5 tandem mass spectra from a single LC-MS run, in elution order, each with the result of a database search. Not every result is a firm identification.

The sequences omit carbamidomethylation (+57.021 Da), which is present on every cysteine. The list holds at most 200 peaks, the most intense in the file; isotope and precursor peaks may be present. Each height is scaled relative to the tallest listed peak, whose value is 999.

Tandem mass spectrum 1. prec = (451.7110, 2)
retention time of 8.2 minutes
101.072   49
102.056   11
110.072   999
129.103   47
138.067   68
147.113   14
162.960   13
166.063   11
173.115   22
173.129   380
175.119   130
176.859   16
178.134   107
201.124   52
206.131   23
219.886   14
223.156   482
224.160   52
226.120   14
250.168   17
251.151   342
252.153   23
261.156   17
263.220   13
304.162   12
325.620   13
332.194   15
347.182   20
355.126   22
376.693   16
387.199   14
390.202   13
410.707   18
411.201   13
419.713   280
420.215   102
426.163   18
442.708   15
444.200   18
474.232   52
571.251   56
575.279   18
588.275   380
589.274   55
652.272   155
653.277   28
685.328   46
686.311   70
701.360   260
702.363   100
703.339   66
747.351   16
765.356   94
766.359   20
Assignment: HLNSM(+15.99)ER 95%
Precursor error: -0.2 ppm | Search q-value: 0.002 | Neutral mass: 901.407 Da
Fragment matches: 175.119 y1, 304.162 y2, 652.272 y5, 765.356 y6, 251.151 b2, 387.199 y3-CH4SO, 474.232 y4-CH4SO, 588.275 y5-CH4SO, 701.360 y6-CH4SO, 747.351 y6-H2O, 347.182 b3-H2O, 223.156 a2, 419.713 prec-CH4SO 2+, 442.708 prec-H2O 2+, 102.056 imm(E), 110.072 imm(H), 224.160 a2 M+1, 252.153 b2 M+1, 420.215 prec-CH4SO 2+ M+1, 589.274 y5-CH4SO M+1, 653.277 y5 M+1, 702.363 y6-CH4SO M+1, 766.359 y6 M+1

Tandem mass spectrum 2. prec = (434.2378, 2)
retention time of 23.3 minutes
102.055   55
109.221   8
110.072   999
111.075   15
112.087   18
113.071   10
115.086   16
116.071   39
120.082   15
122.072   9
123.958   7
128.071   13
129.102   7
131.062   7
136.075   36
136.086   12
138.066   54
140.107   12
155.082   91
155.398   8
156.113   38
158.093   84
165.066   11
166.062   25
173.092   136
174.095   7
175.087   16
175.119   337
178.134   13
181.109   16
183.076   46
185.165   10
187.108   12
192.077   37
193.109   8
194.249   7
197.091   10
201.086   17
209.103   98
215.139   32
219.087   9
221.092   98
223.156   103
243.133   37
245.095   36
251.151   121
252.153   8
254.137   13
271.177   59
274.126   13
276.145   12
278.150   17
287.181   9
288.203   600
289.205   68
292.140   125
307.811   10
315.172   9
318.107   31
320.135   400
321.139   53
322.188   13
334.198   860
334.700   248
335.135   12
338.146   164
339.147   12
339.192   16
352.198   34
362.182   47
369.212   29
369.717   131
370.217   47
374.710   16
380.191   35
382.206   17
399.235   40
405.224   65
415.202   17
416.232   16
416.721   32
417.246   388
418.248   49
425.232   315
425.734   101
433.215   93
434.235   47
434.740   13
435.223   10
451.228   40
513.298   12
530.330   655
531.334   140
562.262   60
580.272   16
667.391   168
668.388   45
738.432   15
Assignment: EAHLEIR 99%
Precursor error: +0.0 ppm | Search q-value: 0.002 | Neutral mass: 866.461 Da | Specificity: one end was not made by the enzyme
Fragment matches: 175.119 y1, 288.203 y2, 417.246 y3, 530.330 y4, 667.391 y5, 334.198 y5 2+, 738.432 y6, 369.717 y6 2+, 201.086 b2, 338.146 b3, 451.228 b4, 580.272 b5, 158.093 y1-NH3, 271.177 y2-NH3, 399.235 y3-H2O, 513.298 y4-NH3, 183.076 b2-H2O, 320.135 b3-H2O, 562.262 b5-H2O, 102.055 a1, 173.092 a2, 425.232 prec-H2O 2+, 434.235 prec 2+, 181.109 AH-CO internal, 209.103 AH internal, 215.139 LE-CO internal, 223.156 HL-CO internal, 243.133 LE internal, 251.151 HL internal, 322.188 AHL internal, 362.182 HLE-H2O internal, 380.191 HLE internal, 110.072 imm(H), 112.087 imm(R-NH3), 111.075 imm(H) M+1, 174.095 a2 M+1, 252.153 HL internal M+1, 289.205 y2 M+1, 321.139 b3-H2O M+1, 334.700 y5 2+ M+1, 339.147 b3 M+1, 370.217 y6 2+ M+1, 418.248 y3 M+1, 425.734 prec-H2O 2+ M+1, 434.740 prec 2+ M+1, 531.334 y4 M+1

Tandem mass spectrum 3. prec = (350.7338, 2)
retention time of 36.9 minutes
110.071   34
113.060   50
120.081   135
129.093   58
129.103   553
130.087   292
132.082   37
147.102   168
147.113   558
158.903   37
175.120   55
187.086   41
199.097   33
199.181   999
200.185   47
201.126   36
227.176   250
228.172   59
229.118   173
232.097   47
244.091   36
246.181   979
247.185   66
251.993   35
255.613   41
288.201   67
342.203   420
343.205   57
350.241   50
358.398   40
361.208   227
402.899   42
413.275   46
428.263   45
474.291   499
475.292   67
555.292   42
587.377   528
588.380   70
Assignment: not identified
Neutral mass: 699.453 Da

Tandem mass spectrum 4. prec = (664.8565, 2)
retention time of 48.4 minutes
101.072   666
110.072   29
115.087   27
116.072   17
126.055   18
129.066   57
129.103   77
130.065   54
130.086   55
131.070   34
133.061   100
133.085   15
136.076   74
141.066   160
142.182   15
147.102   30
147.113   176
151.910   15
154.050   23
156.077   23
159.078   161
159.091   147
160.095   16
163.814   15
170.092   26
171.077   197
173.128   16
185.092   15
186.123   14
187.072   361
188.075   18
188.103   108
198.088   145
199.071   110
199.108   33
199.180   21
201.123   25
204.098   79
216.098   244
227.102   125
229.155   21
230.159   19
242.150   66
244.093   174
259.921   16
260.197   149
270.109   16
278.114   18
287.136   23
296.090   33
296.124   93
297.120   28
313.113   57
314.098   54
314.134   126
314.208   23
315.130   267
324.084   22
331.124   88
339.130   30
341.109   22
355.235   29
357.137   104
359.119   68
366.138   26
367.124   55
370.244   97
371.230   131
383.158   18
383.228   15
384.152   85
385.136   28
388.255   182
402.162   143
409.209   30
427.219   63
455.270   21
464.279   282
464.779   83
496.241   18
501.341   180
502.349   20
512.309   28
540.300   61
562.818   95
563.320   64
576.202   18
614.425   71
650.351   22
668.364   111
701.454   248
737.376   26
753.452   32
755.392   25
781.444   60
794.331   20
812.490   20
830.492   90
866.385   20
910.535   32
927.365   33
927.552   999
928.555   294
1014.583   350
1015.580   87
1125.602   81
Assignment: ADQSPESLLQLK 99%
Precursor error: +0.1 ppm | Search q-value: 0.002 | Neutral mass: 1327.698 Da | Specificity: one end was not made by the enzyme
Fragment matches: 147.113 y1, 260.197 y2, 388.255 y3, 501.341 y4, 614.425 y5, 701.454 y6, 830.492 y7, 927.552 y8, 464.279 y8 2+, 1014.583 y9, 187.072 b2, 315.130 b3, 402.162 b4, 129.103 y1-H2O, 130.086 y1-NH3, 370.244 y3-H2O, 371.230 y3-NH3, 812.490 y7-H2O, 455.270 y8-H2O 2+, 562.818 y10-H2O 2+, 297.120 b3-H2O, 384.152 b4-H2O, 385.136 b4-NH3, 159.078 a2, 287.136 a3, 173.128 SL-CO internal, 185.092 SP internal, 188.103 QS-CO internal, 198.088 QS-H2O internal, 199.108 PE-CO internal, 201.123 SL internal, 216.098 QS internal, 227.102 PE internal, 242.150 LQ internal, 244.093 DQ internal, 296.124 SPE-H2O internal, 313.113 DQS-H2O internal, 314.134 SPE internal, 314.208 SLL internal, 331.124 DQS internal, 355.235 LLQ internal, 427.219 PESL internal, 540.300 PESLL internal, 668.364 PESLLQ internal, 101.072 imm(Q), 188.075 b2 M+1, 464.779 y8 2+ M+1, 502.349 y4 M+1, 563.320 y10-H2O 2+ M+1, 928.555 y8 M+1, 1015.580 y9 M+1

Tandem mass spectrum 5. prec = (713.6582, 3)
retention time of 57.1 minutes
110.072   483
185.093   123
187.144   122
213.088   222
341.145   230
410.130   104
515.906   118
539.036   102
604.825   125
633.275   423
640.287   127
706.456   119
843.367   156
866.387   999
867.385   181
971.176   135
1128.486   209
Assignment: PDGALYGSLHFDPEACSFR 90%
Precursor error: +0.0 ppm | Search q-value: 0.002 | Neutral mass: 2137.953 Da
Fragment matches: 640.287 y5, 866.387 y7, 1128.486 y9, 633.275 y10 2+, 843.367 y14 2+, 213.088 b2, 341.145 b4, 185.093 a2, 110.072 imm(H), 867.385 y7 M+1

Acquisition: The peptides come from proteins digested with trypsin. The peptides were measured on Q Exactive HF.